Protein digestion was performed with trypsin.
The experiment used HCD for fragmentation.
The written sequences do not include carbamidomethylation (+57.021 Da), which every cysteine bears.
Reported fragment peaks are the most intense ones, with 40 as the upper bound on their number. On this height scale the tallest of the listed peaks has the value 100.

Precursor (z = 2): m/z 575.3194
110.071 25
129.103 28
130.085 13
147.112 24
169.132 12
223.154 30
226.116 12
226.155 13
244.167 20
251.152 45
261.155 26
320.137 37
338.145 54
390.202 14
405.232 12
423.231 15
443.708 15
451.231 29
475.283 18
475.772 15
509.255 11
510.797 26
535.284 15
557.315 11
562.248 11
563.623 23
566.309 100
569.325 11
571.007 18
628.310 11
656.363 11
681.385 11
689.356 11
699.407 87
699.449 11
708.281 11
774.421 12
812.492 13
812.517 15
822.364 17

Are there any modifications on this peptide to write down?
The answer is no.

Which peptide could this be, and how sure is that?
EAHLPVIENK
Chance of being right: 99%

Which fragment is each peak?
mz,ion
147.112,y1
261.155,y2
390.202,y3
699.407,y6
812.492,y7
475.283,y8^2
510.797,y9^2
338.145,b3
451.231,b4
129.103,y1-18
130.085,y1-17
681.385,y6-18
320.137,b3-18
566.309,precursor-18^2
223.154,internal-HL-28
251.152,internal-HL
110.071,imm(H)

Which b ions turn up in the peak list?
b3 and b4.